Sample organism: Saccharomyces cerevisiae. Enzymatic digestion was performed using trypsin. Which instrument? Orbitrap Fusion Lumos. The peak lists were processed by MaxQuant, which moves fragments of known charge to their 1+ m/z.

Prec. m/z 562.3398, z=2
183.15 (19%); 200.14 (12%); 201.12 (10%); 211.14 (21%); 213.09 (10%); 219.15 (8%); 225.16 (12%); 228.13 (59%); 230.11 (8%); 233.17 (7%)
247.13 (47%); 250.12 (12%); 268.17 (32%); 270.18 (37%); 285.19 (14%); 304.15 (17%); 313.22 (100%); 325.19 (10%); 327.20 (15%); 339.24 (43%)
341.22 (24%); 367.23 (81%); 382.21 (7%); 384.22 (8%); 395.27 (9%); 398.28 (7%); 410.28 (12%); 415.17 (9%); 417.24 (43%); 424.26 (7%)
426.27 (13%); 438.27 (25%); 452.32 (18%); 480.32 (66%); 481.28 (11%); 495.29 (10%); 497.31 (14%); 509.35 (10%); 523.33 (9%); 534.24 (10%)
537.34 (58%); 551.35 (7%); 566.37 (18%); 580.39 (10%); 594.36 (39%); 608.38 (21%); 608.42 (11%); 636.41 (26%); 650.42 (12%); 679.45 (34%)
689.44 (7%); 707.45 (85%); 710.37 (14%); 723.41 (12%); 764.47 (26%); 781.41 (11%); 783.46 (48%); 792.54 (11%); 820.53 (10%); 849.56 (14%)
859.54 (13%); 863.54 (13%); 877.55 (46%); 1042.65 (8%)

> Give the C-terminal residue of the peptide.
Residue: glutamate (E).

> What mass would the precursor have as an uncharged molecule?
By the relation M = (m/z − 1.00728) × 2, M is 1122.665 Da.

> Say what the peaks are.
- y2 +VE, 247.13
- y3 +G, 304.15
- y4 +I, 417.24
- y8, 783.46
- b3 +LGG, 228.13
- b4 +I, 341.22
- b5 +P, 438.27
- b6 +L, 551.35
- b7 +G, 608.38
- b8 +V, 707.45
- b9 +I, 820.53
- b10 +G, 877.55
- b8-H2O, 689.44
- b10-H2O, 859.54
- a3, 200.14
- a4, 313.22
- a5, 410.28
- a7, 580.39
- a8, 679.45
- a9, 792.54
- a10, 849.56
- internal GIP, 268.17
- internal LGV, 270.18
- internal GGIP, 325.19
- internal GVIG, 327.20
- internal PLGV, 367.23
- internal PLGVI, 480.32
- internal PLGVIG, 537.34

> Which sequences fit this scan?
LGGIPLGVIGVE
Certainty: 0.99

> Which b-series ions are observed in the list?
b3, b4, b5, b6, b7, b8, b9 and b10.

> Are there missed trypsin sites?
No site was missed.